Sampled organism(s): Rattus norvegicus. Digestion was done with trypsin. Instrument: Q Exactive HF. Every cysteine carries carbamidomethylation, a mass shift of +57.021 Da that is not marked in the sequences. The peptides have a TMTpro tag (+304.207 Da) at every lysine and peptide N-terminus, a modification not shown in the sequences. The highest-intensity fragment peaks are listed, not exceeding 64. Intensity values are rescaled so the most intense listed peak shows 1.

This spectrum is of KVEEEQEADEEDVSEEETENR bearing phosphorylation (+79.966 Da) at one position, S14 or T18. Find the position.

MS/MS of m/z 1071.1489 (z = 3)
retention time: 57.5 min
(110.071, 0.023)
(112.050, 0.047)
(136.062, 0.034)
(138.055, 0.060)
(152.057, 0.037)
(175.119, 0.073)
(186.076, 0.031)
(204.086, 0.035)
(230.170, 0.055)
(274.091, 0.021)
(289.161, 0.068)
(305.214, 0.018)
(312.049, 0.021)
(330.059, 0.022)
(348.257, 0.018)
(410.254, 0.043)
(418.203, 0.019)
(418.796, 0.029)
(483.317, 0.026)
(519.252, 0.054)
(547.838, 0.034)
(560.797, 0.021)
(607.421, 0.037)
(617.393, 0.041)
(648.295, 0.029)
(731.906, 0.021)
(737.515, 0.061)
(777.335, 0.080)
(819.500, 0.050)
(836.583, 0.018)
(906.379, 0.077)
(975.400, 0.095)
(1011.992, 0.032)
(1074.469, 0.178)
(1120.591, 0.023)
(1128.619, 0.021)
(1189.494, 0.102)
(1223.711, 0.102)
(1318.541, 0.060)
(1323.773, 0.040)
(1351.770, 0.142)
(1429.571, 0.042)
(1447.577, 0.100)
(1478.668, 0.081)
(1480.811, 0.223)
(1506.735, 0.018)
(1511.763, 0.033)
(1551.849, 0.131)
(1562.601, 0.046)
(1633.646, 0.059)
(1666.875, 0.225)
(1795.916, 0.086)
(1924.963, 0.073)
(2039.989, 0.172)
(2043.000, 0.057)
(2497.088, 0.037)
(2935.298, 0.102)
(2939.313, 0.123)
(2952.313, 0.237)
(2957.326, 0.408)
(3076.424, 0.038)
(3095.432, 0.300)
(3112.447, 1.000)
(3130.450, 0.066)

The site of modification is S14; the peptide is KVEEEQEADEEDVS(+79.97)EEETENR. Checked against y4 at 519.252, y6 at 777.335 and y7 at 906.379: S14 fits, no fit for T18.

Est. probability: 0.99
Peak labels: y1 at 175.119 | y2 at 289.161 | intact tag at 305.214 | y3 at 418.203 | b2^2 at 418.796 | b3^2 at 483.317 | y4 at 519.252 | b4^2 at 547.838 | y5 at 648.295 | b7-18^2 at 731.906 | b1 at 737.515 | y6 at 777.335 | b2 at 836.583 | y7 at 906.379 | y8-98 at 975.400 | b12-17^2 at 1011.992 | y9-98 at 1074.469 | y10-98 at 1189.494 | b5 at 1223.711 | y11-98 at 1318.541 | a6 at 1323.773 | b6 at 1351.770 | y12-98 at 1447.577 | b7 at 1480.811 | b8 at 1551.849 | y13-98 at 1562.601 | y14-98 at 1633.646 | b9 at 1666.875 | b10 at 1795.916 | b11 at 1924.963 | b12 at 2039.989 | b20-98 at 2939.313